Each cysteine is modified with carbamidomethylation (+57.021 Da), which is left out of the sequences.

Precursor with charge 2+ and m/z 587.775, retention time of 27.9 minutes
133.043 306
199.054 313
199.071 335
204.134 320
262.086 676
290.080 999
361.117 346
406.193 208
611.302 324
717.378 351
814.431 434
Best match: CEAPPTISN[Deamidated]GK 0.98
Molecular formula: C48H79N13O19S | Intensity explained: 86% | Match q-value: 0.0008 | From protein: Complement component 4 binding protein alpha (C4BPA, A0A3Q2HVB6) | Location: 292-302 | Observed mass: 1173.535 Da | Order not fixed by the main ion series: C1-E2, P5-I7, S8-N9, G10-K11
Peak identities: a1 = 133.043, y2 = 204.134, a2 = 262.086, b2 = 290.080, b3 = 361.117, y4 = 406.193, int. PPTISN[Deamidated] = 611.302, y7 = 717.378, y8 = 814.431

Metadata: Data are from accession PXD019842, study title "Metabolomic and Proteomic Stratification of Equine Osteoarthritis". The sample under study is from Equus caballus. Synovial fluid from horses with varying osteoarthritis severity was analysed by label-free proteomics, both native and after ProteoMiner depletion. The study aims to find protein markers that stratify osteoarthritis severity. Sample details: material: synovial fluid; extract: ProteoMiner depleted. Digestion was done with trypsin. What were the spectra measured on? Q Exactive.